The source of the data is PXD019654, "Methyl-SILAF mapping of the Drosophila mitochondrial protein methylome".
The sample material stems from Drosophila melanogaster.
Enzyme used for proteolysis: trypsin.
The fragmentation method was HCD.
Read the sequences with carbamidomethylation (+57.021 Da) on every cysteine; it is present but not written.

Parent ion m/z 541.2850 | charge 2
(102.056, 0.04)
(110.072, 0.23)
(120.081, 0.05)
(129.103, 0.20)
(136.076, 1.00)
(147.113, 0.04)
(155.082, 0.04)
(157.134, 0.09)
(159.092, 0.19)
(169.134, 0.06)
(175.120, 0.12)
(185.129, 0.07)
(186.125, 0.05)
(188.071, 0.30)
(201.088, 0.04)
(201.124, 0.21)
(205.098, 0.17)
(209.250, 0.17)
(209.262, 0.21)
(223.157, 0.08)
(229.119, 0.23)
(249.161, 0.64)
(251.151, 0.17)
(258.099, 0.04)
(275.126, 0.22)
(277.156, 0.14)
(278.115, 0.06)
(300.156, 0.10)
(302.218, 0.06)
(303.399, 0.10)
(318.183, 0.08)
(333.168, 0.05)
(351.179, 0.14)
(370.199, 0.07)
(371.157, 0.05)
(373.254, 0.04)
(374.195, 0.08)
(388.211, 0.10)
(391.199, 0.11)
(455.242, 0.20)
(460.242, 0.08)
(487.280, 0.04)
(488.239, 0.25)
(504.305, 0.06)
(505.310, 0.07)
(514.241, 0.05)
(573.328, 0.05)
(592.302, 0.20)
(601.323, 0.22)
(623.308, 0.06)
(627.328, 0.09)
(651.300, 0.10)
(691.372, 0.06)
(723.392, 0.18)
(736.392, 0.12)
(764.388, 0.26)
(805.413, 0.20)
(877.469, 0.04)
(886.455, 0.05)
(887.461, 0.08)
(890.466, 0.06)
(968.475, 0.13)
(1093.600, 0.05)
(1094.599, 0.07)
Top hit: LYNVHHIW (99%)
Monoisotopic mass: 1080.5505 Da
Precursor error: +4.6 ppm
Cleavages seen: 7 of 7
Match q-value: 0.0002
Source protein: Protein NipSnap (Nipsnap, Q9VXK0)
Residues: 217-224
Species: Drosophila melanogaster
Peptide ends: one end was not made by the enzyme
Labelled peaks:
(102.056, 0.04) = ?
(110.072, 0.23) = imm H
(120.081, 0.05) = ?
(129.103, 0.20) = ?
(136.076, 1.00) = imm Y
(147.113, 0.04) = ?
(155.082, 0.04) = ?
(157.134, 0.09) = ?
(159.092, 0.19) = imm W
(169.134, 0.06) = ?
(175.120, 0.12) = ?
(185.129, 0.07) = ?
(186.125, 0.05) = ?
(188.071, 0.30) = ?
(201.088, 0.04) = ?
(201.124, 0.21) = ?
(205.098, 0.17) = y1
(209.250, 0.17) = ?
(209.262, 0.21) = ?
(223.157, 0.08) = int. HI-CO
(229.119, 0.23) = ?
(249.161, 0.64) = a2
(251.151, 0.17) = int. HI
(258.099, 0.04) = ?
(275.126, 0.22) = int. HH
(277.156, 0.14) = b2
(278.115, 0.06) = int. YN
(300.156, 0.10) = ?
(302.218, 0.06) = ?
(303.399, 0.10) = ?
(318.183, 0.08) = y2
(333.168, 0.05) = ?
(351.179, 0.14) = int. NVH
(370.199, 0.07) = ?
(371.157, 0.05) = ?
(373.254, 0.04) = ?
(374.195, 0.08) = int. VHH
(388.211, 0.10) = int. HHI
(391.199, 0.11) = b3
(455.242, 0.20) = y3
(460.242, 0.08) = ?
(487.280, 0.04) = int. VHHI
(488.239, 0.25) = int. NVHH
(504.305, 0.06) = ?
(505.310, 0.07) = ?
(514.241, 0.05) = int. YNVH
(573.328, 0.05) = ?
(592.302, 0.20) = y4
(601.323, 0.22) = ?
(623.308, 0.06) = ?
(627.328, 0.09) = b5
(651.300, 0.10) = ?
(691.372, 0.06) = y5
(723.392, 0.18) = ?
(736.392, 0.12) = a6
(764.388, 0.26) = b6
(805.413, 0.20) = y6
(877.469, 0.04) = b7
(886.455, 0.05) = ?
(887.461, 0.08) = ?
(890.466, 0.06) = ?
(968.475, 0.13) = y7
(1093.600, 0.05) = ?
(1094.599, 0.07) = ?